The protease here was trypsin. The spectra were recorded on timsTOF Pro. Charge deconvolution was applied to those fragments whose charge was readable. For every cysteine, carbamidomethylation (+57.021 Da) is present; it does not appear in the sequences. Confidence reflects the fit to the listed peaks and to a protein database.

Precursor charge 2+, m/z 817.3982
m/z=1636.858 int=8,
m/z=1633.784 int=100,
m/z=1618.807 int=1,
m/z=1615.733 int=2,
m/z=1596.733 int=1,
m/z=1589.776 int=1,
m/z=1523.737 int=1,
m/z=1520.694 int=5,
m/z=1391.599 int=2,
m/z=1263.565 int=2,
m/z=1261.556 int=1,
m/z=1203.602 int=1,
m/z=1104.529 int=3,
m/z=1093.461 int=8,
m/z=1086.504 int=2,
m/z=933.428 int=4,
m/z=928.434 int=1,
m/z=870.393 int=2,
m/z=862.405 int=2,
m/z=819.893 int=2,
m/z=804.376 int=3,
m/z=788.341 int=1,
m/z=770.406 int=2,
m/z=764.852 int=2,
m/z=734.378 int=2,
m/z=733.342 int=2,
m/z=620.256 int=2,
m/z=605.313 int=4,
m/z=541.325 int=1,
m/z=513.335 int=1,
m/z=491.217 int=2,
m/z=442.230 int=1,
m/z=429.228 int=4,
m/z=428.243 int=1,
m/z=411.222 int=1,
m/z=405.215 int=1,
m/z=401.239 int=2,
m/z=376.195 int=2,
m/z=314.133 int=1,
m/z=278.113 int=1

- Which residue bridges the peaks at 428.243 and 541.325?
  gap=113.082; residue=leucine or isoleucine (L/I); residue mass=113.084

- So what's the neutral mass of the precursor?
  1632.782 Da, from (m/z − 1.00728) × 2.

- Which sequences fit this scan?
  LKEGICEALEDSGGR (confident, 99%)

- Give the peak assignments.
  1093.461	y10
1520.694	y14
933.428	y9
804.376	y8
376.195	y4
1263.565	y12
491.217	y5
620.256	y6
733.342	y7
428.243	b4
411.222	b4-17
541.325	b5
513.335	a5

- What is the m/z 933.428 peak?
  The ion y9 gives the peak at m/z 933.428; it corresponds to the last 9 residues (EALEDSGGR), charge 1+.